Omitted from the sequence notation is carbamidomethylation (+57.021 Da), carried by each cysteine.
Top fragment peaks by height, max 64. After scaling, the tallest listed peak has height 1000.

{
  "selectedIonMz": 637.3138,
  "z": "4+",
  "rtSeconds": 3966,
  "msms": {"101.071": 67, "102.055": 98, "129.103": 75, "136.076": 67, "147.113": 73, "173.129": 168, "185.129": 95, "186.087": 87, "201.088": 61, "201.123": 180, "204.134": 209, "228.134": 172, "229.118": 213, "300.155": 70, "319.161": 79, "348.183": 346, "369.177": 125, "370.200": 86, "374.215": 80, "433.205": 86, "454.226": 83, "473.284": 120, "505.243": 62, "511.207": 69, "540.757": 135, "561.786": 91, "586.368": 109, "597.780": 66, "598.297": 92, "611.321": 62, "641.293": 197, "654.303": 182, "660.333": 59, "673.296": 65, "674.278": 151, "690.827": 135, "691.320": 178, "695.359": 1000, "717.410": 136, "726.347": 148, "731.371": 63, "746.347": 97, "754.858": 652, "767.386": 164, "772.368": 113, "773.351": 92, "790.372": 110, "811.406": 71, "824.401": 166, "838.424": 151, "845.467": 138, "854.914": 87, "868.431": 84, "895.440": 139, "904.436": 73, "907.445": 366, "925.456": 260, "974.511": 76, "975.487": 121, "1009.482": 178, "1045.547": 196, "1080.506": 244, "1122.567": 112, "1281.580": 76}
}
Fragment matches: 129.103 = y1-18, 147.113 = y1, 173.129 = internal-SI-28, 185.129 = internal-LA, 186.087 = internal-AN, 201.123 = internal-SI, 204.134 = y2, 228.134 = internal-NI, 319.161 = y3, 433.205 = y4, 454.226 = b9-18^2+, 540.757 = y10^2+, 597.780 = y11^2+, 641.293 = y12^2+, 654.303 = b6, 660.333 = y6, 690.827 = y13^2+, 726.347 = y14^2+, 731.371 = y7, 746.347 = y15-17^2+, 754.858 = y15^2+, 767.386 = b7, 811.406 = y16^2+, 838.424 = b8, 854.914 = y17^2+, 868.431 = y8, 907.445 = b9-18, 925.456 = b9, 1080.506 = y10, 1281.580 = y12
Plausible peptides:
1) LVHGSCLASIGAVSNPDHANINDGK [0.99]
Modifications: only the fixed ones | Elemental formula: C106H172N34O37S | Neutral mass: 2545.226 Da | Order taken from the database: L1-C6, P16-D17, N20-I21
Likely also present: VEAEQMIVQAR/2 at m/z 637.34, with 229.118 = b2, 300.155 = b3, 374.215 = y3, 473.284 = y4, 586.368 = y5, 717.410 = y6, 845.467 = y7, 974.511 = y8, 1045.547 = y9

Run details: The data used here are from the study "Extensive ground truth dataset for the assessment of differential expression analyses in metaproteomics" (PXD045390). Digest: trypsin. Acquisition details: instrument Orbitrap Exploris 480, fragmentation HCD.